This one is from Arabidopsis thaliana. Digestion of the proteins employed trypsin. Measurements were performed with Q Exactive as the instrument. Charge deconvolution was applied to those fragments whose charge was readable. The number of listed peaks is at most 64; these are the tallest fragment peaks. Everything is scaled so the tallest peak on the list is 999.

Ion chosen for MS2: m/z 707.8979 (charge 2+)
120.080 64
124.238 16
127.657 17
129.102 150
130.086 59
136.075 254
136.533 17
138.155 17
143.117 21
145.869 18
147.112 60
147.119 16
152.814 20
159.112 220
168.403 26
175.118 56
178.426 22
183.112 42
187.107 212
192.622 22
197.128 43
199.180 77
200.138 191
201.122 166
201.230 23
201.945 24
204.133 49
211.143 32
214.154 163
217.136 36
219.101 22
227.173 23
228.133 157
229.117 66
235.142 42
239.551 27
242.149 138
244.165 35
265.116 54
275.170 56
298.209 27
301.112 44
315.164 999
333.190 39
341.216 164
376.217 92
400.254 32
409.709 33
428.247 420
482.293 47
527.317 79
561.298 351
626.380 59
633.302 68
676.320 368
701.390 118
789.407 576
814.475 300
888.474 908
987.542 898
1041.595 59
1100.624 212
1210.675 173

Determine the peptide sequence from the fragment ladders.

The precursor m/z of 707.8979 at charge 2+ translates to a neutral mass of 1413.781 Da.

y ladder from the C-terminus, baseline water + proton = 19.018:
y1 147.112: +128.094 = K
y2 204.133: +57.021 = G
y3 275.170: +71.037 = A
y4 376.217: +101.047 = T
y 561.298: +185.081 = a gap that could be A + N, or G + Q
y 676.320: +115.022 = D
y 789.407: +113.087 = L/I
y 888.474: +99.067 = V
y 987.542: +99.068 = V
y 1100.624: +113.082 = L/I
From: last y ion; to: whole peptide (MH+); difference: 314.16 = a gap that could be K + W

From a start of one proton (1.007), the b ions read from the N-terminal end:
b2 187.107: +186.100 = a gap that could be S + V
b3 315.164: +128.057 = Q
b4 428.247: +113.083 = L/I
b5 527.317: +99.070 = V
b6 626.380: +99.063 = V

Reading, N- to C-terminus: (186.100 Da)QLVVLD(185.081 Da)TAGK (unresolved stretches are given as masses). L stands for leucine or isoleucine, which have the same mass.

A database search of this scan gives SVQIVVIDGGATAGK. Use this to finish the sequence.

Gap 186.100 -> SV (186.100)
Gap 185.081 -> GGA (185.080)
The peptide's calculated mass is 1413.783 Da.

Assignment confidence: 99%
Marked peaks:
b3	315.164
y10	888.474
y11	987.542
y9	789.407
b4	428.247
y8	676.320
y7	561.298
a2	159.112
b2	187.107
y12	1100.624
internal VQ-CO	200.138
y13-H2O	1210.675
internal ID-CO	201.122
internal VQI	341.216
internal QI-CO	214.154
internal VQ	228.133
y1-H2O	129.102
internal QI	242.149
y4	376.217
b5	527.317
internal ID	229.117
y1	147.112
b6	626.380
y1-NH3	130.086
y3	275.170
y2	204.133
internal DGGA	301.112
a4	400.254